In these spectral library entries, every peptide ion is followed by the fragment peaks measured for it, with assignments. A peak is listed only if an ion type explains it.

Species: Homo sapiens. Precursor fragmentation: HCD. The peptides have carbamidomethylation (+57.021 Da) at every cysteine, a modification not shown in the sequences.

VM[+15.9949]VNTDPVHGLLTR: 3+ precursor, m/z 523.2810
- 247.111 100 b2+
- 559.357 78 y5+
- 892.537 58 y8+
- 696.415 55 y6+
- 661.365 39 y12++
- 446.772 29 y8++
- 110.072 25 immonium H
- 199.181 23 internal-LL-CO
- 214.119 22 internal-VN
- 183.113 21 b2-CH4SO+
- 348.712 20 y6++
- 219.116 18 a2+
- 611.832 17 y11++
- 346.179 16 b3+
- 430.194 15 internal-VNTD
- 216.098 14 internal-NT
- 389.252 13 y3+
- 502.336 11 y4+
- 1007.564 10 y9+
- 676.303 9 b6+
- 175.120 9 y1+
- 169.134 8 internal-PV-CO
- 554.812 8 y10++
- 227.175 8 internal-LL
- 276.167 7 y2+
- 334.188 7 internal-PVH
- 1108.608 7 y10+
- 504.290 6 y9++
- 652.859 6 y12-NH3++
- 735.387 5 y13++ isotope
- 808.422 5 b8-CH4SO+
- 795.489 5 y7+
- 603.324 5 y11-NH3++
- 313.117 5 internal-NTD-H2O
- 734.890 5 y13++
- 197.129 3 internal-PV
- 198.088 3 internal-NT-H2O
- 315.168 3 internal-VNT
- 331.127 3 internal-NTD
- 872.420 3 b8+
- 282.182 3 b3-CH4SO+
- 652.363 3 y12-H2O++
- 460.223 3 b4+
Assignment confidence: very strong, 99%

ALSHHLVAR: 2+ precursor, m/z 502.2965
- 595.370 100 y5+
- 410.234 49 y7++
- 819.460 46 y7+
- 458.311 45 y4+
- 366.718 38 y6++
- 157.134 29 a2+
- 110.072 23 immonium H
- 175.120 22 y1+
- 225.099 19 internal-SH
- 732.427 18 y6+
- 298.188 17 y5++
- 185.129 16 b2+
- 345.226 16 y3+
- 466.776 14 y8++
- 493.290 11 precursor-H2O++
- 409.222 10 b4+
- 381.226 10 a4+
- 518.288 10 a5+
- 246.157 8 y2+
- 546.282 8 b5+
- 659.366 6 b6+
- 197.105 6 internal-SH-CO
- 401.229 6 y7-H2O++
- 578.344 6 y5-NH3+
- 801.456 4 y7-H2O+
- 391.210 4 b4-H2O+
- 802.442 3 y7-NH3+
- 229.132 3 y2-NH3+
- 362.158 3 internal-SHH
- 251.151 2 internal-HL
- 758.433 2 b7+
- 344.149 2 internal-SHH-H2O
Assignment confidence: very strong, 99%